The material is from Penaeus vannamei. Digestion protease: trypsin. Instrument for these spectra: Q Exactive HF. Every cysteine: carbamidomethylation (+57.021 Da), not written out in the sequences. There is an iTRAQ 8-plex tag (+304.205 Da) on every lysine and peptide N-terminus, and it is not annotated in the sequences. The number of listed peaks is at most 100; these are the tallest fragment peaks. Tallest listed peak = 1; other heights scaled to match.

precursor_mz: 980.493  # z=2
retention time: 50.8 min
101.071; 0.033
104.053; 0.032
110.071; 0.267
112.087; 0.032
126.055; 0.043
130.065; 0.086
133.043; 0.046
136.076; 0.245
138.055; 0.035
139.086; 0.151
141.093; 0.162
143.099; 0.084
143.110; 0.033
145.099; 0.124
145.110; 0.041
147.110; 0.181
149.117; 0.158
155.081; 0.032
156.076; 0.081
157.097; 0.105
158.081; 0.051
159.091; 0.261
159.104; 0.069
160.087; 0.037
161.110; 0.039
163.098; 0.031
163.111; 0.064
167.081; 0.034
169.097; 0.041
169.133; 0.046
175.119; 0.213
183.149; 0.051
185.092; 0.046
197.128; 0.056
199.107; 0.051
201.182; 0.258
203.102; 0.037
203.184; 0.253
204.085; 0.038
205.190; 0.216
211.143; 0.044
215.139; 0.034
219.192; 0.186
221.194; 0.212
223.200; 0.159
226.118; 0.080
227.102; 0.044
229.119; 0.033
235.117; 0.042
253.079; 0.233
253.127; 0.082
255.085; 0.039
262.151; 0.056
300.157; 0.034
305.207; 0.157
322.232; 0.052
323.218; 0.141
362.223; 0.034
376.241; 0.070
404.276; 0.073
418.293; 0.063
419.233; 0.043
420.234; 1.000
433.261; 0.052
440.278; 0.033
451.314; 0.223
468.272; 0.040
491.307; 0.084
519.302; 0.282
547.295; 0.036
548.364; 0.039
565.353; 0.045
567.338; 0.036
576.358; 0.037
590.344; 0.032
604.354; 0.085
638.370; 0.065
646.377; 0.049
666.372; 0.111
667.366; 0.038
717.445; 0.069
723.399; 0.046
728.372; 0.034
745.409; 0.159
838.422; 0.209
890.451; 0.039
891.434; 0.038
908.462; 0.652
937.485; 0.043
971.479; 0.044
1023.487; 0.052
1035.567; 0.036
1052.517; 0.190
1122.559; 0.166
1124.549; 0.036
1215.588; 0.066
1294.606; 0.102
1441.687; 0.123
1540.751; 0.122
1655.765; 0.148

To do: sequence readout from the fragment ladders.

Neutral mass 1958.971 Da (precursor m/z 980.493, 2+).

For the y series, read from the C-terminus and start from water plus a proton (19.018):
y1 175.119: +156.101 = R
y2 262.151: +87.032 = S
y4 547.295: +285.144 = maybe E + R, or V + W; order not shown
y6 745.409: +198.114 = maybe P + T; order not shown
y7 908.462: +163.053 = Y
y8 1023.487: +115.025 = D
y9 1122.559: +99.072 = V
y11 1294.606: +172.047 = maybe D + G; order not shown
y12 1441.687: +147.081 = F
y13 1540.751: +99.064 = V
Last y -> MH+ (whole peptide): 419.23 = D with the terminal +304.21

Reading from the N-terminal end, the b series starts at a proton (1.007):
b1 420.234: +419.227 = D with the terminal +304.21
b2 519.302: +99.068 = V
b3 666.372: +147.070 = F
b4 723.399: +57.027 = G
b5 838.422: +115.023 = D
b6 937.485: +99.063 = V
b7 1052.517: +115.032 = D
b8 1215.588: +163.071 = Y

These steps get as far as DVFGDVDY[198.114][285.144]SR, leaving the gaps open.

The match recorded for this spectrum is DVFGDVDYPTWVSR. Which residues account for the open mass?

198.114 Da is PT, whose residues add up to 198.100.
285.144 Da is WV, whose residues add up to 285.148.
Its calculated mass is 1958.968 Da, and the precursor gives 1958.971.

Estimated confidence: very high, 99%
Interpreted peaks: {"175.119": "y1", "262.151": "y2", "547.295": "y4", "745.409": "y6", "908.462": "y7", "1023.487": "y8", "1122.559": "y9", "1294.606": "y11", "1441.687": "y12", "1540.751": "y13", "420.234": "b1", "519.302": "b2", "666.372": "b3", "723.399": "b4", "838.422": "b5", "937.485": "b6", "1052.517": "b7", "1215.588": "b8", "728.372": "y6-NH3", "890.451": "y7-H2O", "891.434": "y7-NH3", "491.307": "a2", "638.370": "a3", "971.479": "precursor-H2O++", "199.107": "int PT", "112.087": "Imm-R-NH3", "136.076": "Imm-Y", "159.091": "Imm-W"}